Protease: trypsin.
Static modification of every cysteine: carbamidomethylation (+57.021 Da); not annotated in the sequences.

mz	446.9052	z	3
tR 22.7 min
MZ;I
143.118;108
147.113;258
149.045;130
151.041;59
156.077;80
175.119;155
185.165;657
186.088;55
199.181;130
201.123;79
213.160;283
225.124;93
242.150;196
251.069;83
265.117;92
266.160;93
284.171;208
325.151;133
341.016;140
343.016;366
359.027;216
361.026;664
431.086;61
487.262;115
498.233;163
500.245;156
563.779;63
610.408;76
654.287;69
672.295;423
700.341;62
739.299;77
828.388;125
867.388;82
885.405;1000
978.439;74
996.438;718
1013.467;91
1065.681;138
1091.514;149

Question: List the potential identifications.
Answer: VLLQGK(fo)GDSEHK
Confidence: highly likely

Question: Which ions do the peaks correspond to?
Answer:
147.113: y1
185.165: a2
186.088: int QG
213.160: b2
242.150: int LQ
266.160: y2-H2O
284.171: y2
498.233: y9-H2O++
500.245: y4
563.779: y10++
654.287: y6-H2O
672.295: y6
828.388: y7
867.388: y8-H2O
885.405: y8
996.438: y9-NH3
1013.467: y9

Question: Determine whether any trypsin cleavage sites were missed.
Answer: Missed cleavages: none.

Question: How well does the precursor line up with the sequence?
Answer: Theoretical m/z 446.9053; mass error -0.1 ppm.

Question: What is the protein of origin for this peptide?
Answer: Myosin-9 (MYH9, P35579), residues 1235 to 1246.